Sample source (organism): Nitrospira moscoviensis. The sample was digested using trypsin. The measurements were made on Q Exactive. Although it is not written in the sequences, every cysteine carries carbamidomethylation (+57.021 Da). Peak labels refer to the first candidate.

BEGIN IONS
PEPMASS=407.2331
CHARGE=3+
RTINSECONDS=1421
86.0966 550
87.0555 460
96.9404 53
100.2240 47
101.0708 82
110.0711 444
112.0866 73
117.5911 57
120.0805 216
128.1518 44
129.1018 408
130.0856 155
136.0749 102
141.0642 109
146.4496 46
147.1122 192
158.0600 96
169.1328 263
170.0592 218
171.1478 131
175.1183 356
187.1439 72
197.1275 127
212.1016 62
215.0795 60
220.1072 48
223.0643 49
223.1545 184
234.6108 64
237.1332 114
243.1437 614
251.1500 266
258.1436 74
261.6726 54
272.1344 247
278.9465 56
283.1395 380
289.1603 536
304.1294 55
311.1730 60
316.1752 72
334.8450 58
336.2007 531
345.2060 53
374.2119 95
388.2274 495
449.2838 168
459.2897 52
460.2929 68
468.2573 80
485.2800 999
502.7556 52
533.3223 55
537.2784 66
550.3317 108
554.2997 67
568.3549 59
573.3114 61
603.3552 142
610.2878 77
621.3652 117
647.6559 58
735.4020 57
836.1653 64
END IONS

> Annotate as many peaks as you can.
{"y(1)": 175.1183, "y(2)": 289.1603, "y(3)": 388.2274, "y(4)": 485.2800, "y(4)(2+)": 243.1437, "y(10)(3+)": 374.2119, "b(3)": 336.2007, "b(4)": 449.2838, "b(5)": 550.3317, "b(6)": 621.3652, "y(2)-17": 272.1344, "y(4)-17": 468.2573, "b(6)-18": 603.3552, "a(2)": 171.1478, "int PV-28": 169.1328, "int PV": 197.1275, "int NP": 212.1016, "int HI-28": 223.1545, "int VH": 237.1332, "int HI": 251.1500, "int ANP": 283.1395, "imm(L/I)": 86.0966, "imm(N)": 87.0555, "imm(H)": 110.0711, "imm(R-17)": 112.0866}

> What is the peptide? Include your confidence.
VVHITANPVNR (confidence 98%)